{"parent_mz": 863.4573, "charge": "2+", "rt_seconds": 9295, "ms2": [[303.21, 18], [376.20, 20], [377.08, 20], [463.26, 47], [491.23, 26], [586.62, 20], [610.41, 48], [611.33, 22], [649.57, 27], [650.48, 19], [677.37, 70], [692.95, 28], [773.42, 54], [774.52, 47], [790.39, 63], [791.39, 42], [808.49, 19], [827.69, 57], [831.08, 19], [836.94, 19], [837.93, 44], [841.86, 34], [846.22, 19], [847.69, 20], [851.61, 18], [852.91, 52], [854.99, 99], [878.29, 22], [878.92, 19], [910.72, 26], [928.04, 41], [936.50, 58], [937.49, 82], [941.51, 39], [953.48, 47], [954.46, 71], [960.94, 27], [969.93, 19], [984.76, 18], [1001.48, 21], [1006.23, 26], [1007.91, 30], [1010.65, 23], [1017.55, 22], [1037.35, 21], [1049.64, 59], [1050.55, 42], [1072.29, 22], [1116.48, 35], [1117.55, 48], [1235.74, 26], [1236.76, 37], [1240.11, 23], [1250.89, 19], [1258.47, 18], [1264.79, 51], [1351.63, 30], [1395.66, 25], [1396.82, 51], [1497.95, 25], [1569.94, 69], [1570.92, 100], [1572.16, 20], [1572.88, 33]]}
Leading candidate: [TMT6plex]-TC[Carbamidomethyl]WLYYFSK[TMT6plex] [0.99]
Mods: a TMT 6/10/11-plex tag on the N-terminus, carbamidomethylation on C2 and a TMT 6/10/11-plex tag on K9 | Chemical formula: C78[13C]8H122N14[15N]2O19S | Bonds covered: 7 of 8 | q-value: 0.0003 | Protein match: Very long chain fatty acid elongase 7 (ELOVL7, A1L3X0) | Precursor neutral mass: 1724.900 Da | Residues the ladder does not order: F7-S8
Fragment assignments: y1+ = 376.20, y3+ = 610.41, y4+ = 773.42, y5+ = 936.50, y6+ = 1049.64, y7+ = 1235.74, y8+ = 1395.66, b2+ = 491.23, b3+ = 677.37, b4+ = 790.39, b5+ = 953.48, b6+ = 1116.48, a1+ = 303.21, a2+ or y2+ = 463.26, y3+ 13C = 611.33, b4+ 13C = 791.39, y6+ 13C = 1050.55

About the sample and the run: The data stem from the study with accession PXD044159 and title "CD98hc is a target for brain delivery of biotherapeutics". Sample origin: Homo sapiens. Peptides were produced with trypsin as the protease. The spectra come from Orbitrap Fusion, and fragmentation was by CID. Fragment m/z values are accurate only to about 0.5.